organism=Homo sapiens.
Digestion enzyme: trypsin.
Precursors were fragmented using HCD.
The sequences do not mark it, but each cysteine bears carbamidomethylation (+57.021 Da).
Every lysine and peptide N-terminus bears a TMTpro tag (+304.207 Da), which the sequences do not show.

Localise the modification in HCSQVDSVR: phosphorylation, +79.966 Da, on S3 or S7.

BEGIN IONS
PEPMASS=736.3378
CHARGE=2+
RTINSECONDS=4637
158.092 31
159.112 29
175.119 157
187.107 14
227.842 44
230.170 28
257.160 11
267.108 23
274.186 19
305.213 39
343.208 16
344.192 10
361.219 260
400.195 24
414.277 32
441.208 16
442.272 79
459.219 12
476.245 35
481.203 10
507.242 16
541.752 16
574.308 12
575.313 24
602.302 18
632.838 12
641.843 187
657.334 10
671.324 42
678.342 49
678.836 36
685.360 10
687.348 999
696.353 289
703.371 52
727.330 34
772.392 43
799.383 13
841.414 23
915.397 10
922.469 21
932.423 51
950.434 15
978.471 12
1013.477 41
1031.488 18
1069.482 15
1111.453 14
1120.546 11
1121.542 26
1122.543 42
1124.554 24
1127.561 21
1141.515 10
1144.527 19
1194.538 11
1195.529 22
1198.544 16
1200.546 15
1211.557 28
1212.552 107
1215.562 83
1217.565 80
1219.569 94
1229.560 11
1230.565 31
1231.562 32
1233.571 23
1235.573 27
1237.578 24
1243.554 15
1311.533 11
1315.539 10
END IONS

Supporting ion data: y3+ at 361.219, y4+ at 476.245 and y6+ at 703.371. Fit: S3, not S7. The residue carrying it is S3: HCS[+79.9663]QVDSVR.

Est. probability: 99%
Labelled peaks: y1-NH3+ (158.09), internal SV-CO (159.11), y1+ (175.12), internal SV (187.11), y2-NH3+ (257.16), y2+ (274.19), intact tag (305.21), y3-H2O+ (343.21), y3-NH3+ (344.19), y3+ (361.22), b4-H3PO4++ (400.20), a1+ (414.28), b1+ (442.27), y4-NH3+ (459.22), y4+ (476.25), b6-H3PO4++ (507.24), a2+ (574.31), y5+ (575.31), b2+ (602.30), b3-H3PO4+ (671.32), y6-H2O+ (685.36), parent-H3PO4++ (687.35), y6+ (703.37), parent-H2O++ (727.33), y7-H3PO4+ (772.39), b4-H3PO4+ (799.38), y8-H3PO4+ (932.42), b6-H3PO4+ (1013.48), b6+ (1111.45)